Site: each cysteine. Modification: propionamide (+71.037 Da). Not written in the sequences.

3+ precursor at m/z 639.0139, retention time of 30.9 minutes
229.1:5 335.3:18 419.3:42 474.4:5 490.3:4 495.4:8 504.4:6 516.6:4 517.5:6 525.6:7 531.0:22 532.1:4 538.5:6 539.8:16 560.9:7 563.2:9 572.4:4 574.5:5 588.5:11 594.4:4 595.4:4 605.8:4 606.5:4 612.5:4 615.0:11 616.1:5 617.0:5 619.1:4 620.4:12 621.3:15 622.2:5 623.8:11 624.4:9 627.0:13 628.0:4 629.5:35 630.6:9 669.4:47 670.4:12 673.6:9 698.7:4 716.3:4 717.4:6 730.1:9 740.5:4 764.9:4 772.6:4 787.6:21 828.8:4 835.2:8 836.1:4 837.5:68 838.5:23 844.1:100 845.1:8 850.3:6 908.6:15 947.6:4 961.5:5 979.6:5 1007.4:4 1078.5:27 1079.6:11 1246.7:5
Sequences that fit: {"VELDLAHQTAPAPAEKPK": "very high"}
Modifications: none
Molecular formula: C85H139N23O27
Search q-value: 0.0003
Precursor neutral mass: 1914.020 Da
Labelled peaks: 572.4 -> y5 | 669.4 -> y6 | 335.3 -> y6^2+ | 740.5 -> y7 | 837.5 -> y8 | 419.3 -> y8^2+ | 673.6 -> y13^2+ | 730.1 -> y14^2+ | 787.6 -> y15^2+ | 844.1 -> y16^2+ | 563.2 -> y16^3+ | 229.1 -> b2 | 1007.4 -> b9 | 504.4 -> b9^2+ | 1078.5 -> b10 | 539.8 -> b10^2+ | 588.5 -> b11^2+ | 1246.7 -> b12 | 623.8 -> b12^2+ | 772.6 -> b15^2+ | 835.2 -> y16-H2O^2+ | 531.0 -> b10-H2O^2+ | 615.0 -> b12-H2O^2+ | 908.6 -> y9 or y17^2+ | 670.4 -> y6 isotope | 838.5 -> y8 isotope | 1079.6 -> b10 isotope

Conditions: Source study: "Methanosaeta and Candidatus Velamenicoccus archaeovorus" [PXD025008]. Conditions of this sample: run type: fraction series; organism: Methanosaeta and Candidatus Velamenicoccus archaeovorus (enrichment culture); material: cells; medium: methanogenic medium with limonene as carbon source; fraction: gel slice 10. The peptides come from proteins digested with trypsin. Tandem mass spectra were obtained on LTQ Orbitrap Velos by means of CID fragmentation. The fragment scans are low resolution (about ±0.5 m/z).